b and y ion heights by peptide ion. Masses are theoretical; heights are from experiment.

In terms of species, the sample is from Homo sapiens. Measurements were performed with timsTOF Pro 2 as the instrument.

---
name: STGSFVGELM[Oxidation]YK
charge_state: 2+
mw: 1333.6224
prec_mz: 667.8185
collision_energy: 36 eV
ms2:
  457.212: 100  # y3
  480.209: 49  # b5
  570.296: 43  # y4
  699.338: 53  # y5
  756.360: 85  # y6
  855.428: 27  # y7
  1002.496: 76  # y8
  1025.461: 25  # b10
  1089.529: 26  # y9
  1146.550: 30  # y10
  1188.524: 23  # b11

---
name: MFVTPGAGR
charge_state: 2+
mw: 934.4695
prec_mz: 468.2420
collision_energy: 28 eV
ms2:
  232.140: 12  # y2
  279.116: 21  # b2
  360.199: 31  # y4
  378.185: 7  # b3
  457.252: 54  # y5
  479.232: 20  # b4
  558.299: 80  # y6
  657.368: 100  # y7
  804.436: 52  # y8

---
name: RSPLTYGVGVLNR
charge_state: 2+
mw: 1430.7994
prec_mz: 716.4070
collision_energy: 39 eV
ms2:
  402.246: 78  # y3
  555.325: 48  # b5
  558.336: 76  # y5
  657.404: 54  # y6
  714.426: 44  # y7
  718.388: 52  # b6
  775.410: 66  # b7
  874.478: 63  # b8
  877.489: 35  # y8
  931.500: 12  # b9
  1030.568: 100  # b10
  1143.652: 62  # b11
  1188.674: 61  # y11
  1257.695: 67  # b12
  1275.706: 33  # y12

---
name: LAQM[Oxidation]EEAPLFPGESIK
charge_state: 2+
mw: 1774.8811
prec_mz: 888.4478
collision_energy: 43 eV
ms2:
  533.293: 88  # y5
  630.346: 100  # y6
  777.414: 52  # y7
  789.345: 72  # b7
  890.498: 93  # y8
  987.551: 78  # y9
  1058.588: 90  # y10
  1187.631: 73  # y11
  1243.603: 80  # b11
  1463.709: 11  # y13
  1591.767: 78  # y14

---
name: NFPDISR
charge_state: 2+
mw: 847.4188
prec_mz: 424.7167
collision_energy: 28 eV
ms2:
  262.151: 52  # y2
  375.235: 67  # y3
  490.262: 53  # y4
  587.315: 57  # y5
  674.314: 30  # b6
  734.383: 100  # y6

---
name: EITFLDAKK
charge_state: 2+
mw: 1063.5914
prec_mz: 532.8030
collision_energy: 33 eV
ms2:
  243.134: 55  # b2
  346.245: 59  # y3
  461.272: 48  # y4
  574.356: 100  # y5
  721.424: 73  # y6
  822.472: 91  # y7
  918.493: 42  # b8

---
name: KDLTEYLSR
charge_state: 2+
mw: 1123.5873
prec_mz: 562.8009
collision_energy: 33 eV
ms2:
  357.213: 100  # b3
  538.298: 78  # y4
  587.304: 54  # b5
  667.341: 50  # y5
  750.367: 45  # b6
  768.389: 68  # y6
  863.451: 82  # b7
  881.473: 82  # y7
  996.500: 72  # y8

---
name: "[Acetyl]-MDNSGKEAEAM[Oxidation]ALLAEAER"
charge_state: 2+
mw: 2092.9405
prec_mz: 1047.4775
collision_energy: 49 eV
ms2:
  375.199: 92  # y3
  547.182: 83  # b5
  675.277: 94  # b6
  688.362: 73  # y6
  801.446: 86  # y7
  804.319: 100  # b7
  872.484: 69  # y8
  1222.471: 86  # b11
  1406.593: 36  # b13

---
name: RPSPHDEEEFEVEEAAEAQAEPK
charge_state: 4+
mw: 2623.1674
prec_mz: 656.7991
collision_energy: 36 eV
ms2:
  373.208: 62  # y3
  422.214: 48  # y8++
  539.233: 87  # b9++
  572.304: 35  # y5
  612.768: 49  # b10++
  643.341: 42  # y6
  677.289: 89  # b11++
  726.823: 33  # b12++
  772.384: 33  # y7
  791.344: 100  # b13++
  843.421: 92  # y8
  914.458: 14  # y9
  948.417: 20  # b8
  1077.460: 40  # b9
  1400.654: 24  # y13

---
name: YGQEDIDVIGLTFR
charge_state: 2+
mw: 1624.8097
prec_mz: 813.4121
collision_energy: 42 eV
ms2:
  322.187: 4  # y2
  349.151: 27  # b3
  423.235: 100  # y3
  478.193: 49  # b4
  536.319: 34  # y4
  593.220: 38  # b5
  593.341: 53  # y5
  706.304: 12  # b6
  706.425: 97  # y6
  805.493: 34  # y7
  821.331: 22  # b7
  920.400: 24  # b8
  920.520: 50  # y8
  1033.484: 9  # b9
  1033.604: 37  # y9
  1090.505: 26  # b10
  1148.631: 42  # y10
  1203.589: 14  # b11
  1277.674: 22  # y11
  1462.754: 10  # y13

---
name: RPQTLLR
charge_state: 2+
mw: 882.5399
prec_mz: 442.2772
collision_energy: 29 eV
ms2:
  254.161: 66  # b2
  382.220: 91  # b3
  483.267: 58  # b4
  502.335: 44  # y4
  596.352: 72  # b5
  630.393: 22  # y5
  709.436: 28  # b6
  727.446: 100  # y6

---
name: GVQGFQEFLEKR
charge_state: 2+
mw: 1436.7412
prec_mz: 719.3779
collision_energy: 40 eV
ms2:
  303.214: 53  # y2
  342.177: 34  # b4
  432.257: 41  # y3
  489.246: 45  # b5
  545.341: 100  # y4
  617.304: 42  # b6
  692.409: 60  # y5
  746.347: 23  # b7
  821.452: 56  # y6
  949.510: 87  # y7
  1006.499: 45  # b9
  1096.579: 64  # y8
  1153.600: 88  # y9
  1263.637: 6  # b11
  1281.659: 50  # y10

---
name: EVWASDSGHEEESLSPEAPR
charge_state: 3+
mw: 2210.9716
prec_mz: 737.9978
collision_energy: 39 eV
ms2:
  285.156: 100  # y5++
  328.672: 76  # y6++
  415.198: 48  # b3
  472.251: 34  # y4
  485.207: 36  # b9++
  486.235: 20  # b4
  569.304: 38  # y5
  573.267: 57  # b5
  656.336: 43  # y6
  678.771: 42  # b12++
  719.334: 60  # y13++
  722.287: 79  # b13++
  762.850: 74  # y14++
  769.420: 64  # y7
  820.363: 52  # y15++
  856.452: 43  # y8
  863.879: 78  # y16++
  899.398: 51  # y17++
  985.495: 47  # y9
  992.438: 78  # y18++
  1114.537: 15  # y10
  1227.491: 8  # b11
  1243.580: 44  # y11
  1356.534: 29  # b12
  1437.661: 6  # y13